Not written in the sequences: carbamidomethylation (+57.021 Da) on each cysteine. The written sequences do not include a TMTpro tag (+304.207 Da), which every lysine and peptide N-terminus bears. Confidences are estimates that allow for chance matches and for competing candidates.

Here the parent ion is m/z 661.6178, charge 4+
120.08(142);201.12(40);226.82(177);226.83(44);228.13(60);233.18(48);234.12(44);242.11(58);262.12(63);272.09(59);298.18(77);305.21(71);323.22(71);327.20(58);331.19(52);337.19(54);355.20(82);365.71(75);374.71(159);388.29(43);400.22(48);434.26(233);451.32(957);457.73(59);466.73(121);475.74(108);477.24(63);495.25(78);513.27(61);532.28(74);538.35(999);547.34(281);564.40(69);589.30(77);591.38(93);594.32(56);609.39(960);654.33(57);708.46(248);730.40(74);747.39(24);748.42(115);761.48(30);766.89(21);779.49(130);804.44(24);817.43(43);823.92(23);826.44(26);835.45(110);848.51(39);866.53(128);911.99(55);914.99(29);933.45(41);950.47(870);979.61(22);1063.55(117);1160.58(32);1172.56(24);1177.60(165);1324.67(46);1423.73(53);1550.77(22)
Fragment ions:
| m/z | ion |
|---|---|
| 120.08 | imm. F |
| 201.12 | internal LS |
| 228.13 | internal LN |
| 234.12 | internal NF-CO |
| 242.11 | internal SGP |
| 262.12 | internal NF |
| 298.18 | internal PLS |
| 305.21 | cleaved tag |
| 355.20 | internal SGPL |
| 434.26 | b1 |
| 451.32 | y1 |
| 538.35 | y2 |
| 547.34 | b2 |
| 591.38 | y3-H2O |
| 609.39 | y3 |
| 708.46 | y4 |
| 730.40 | b4-H2O |
| 748.42 | b4 |
| 761.48 | y5-H2O |
| 779.49 | y5 |
| 817.43 | b5-H2O |
| 835.45 | b5 |
| 848.51 | y6-H2O |
| 866.53 | y6 |
| 933.45 | b6-NH3 |
| 950.47 | b6 |
| 979.61 | y7 |
| 1063.55 | b7 |
| 1160.58 | b8-NH3 |
| 1177.60 | b8 |
| 1324.67 | b9 |
| 1423.73 | b10 |
| 1550.77 | b12-NH3 |
Candidate: ELNSSDLNFVSGPLSAVASK
Confidence: 99%
Matched intensity: 77%
Protein match: UDP-3-O-acylglucosamine N-acyltransferase (lpxD, Q6MPA8)
Location: 16-35
Species: Bdellovibrio bacteriovorus
Order not fixed by the main ion series: N3-S4, S11-P13

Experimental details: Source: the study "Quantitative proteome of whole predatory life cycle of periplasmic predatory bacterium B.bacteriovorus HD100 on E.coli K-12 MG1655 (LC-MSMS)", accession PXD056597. The origin of the sample is Bdellovibrio bacteriovorus HD100. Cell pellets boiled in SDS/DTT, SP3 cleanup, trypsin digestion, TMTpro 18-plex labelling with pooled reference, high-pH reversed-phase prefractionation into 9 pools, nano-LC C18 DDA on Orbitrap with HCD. Proteins were proteolysed with trypsin. The data come from Orbitrap Fusion Lumos.